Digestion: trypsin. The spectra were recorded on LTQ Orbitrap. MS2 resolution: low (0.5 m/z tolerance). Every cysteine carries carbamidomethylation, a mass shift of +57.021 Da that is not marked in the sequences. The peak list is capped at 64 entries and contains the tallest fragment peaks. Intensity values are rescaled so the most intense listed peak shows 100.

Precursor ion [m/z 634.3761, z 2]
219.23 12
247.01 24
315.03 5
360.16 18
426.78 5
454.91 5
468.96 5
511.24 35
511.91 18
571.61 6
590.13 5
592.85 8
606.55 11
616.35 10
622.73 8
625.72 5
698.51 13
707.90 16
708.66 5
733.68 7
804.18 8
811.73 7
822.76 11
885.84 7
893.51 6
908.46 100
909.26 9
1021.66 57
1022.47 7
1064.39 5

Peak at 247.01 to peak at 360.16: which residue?
The gap equals 113.15 and corresponds to leucine or isoleucine (L/I), which has a residue mass of 113.08.

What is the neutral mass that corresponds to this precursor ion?
It is 1266.738 Da, since (m/z − 1.00728) × 2 gives that value.

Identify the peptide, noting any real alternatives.
FVLPLYAFLGK
Posterior probability: 0.99
Could also be: nothing close

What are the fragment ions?
219.23 a2, 247.01 b2, 360.16 b3, 454.91 y8^2+, 511.24 y9^2+, 698.51 y6, 908.46 y8, 1021.66 y9, 1022.47 y9 isotope, 1064.39 b9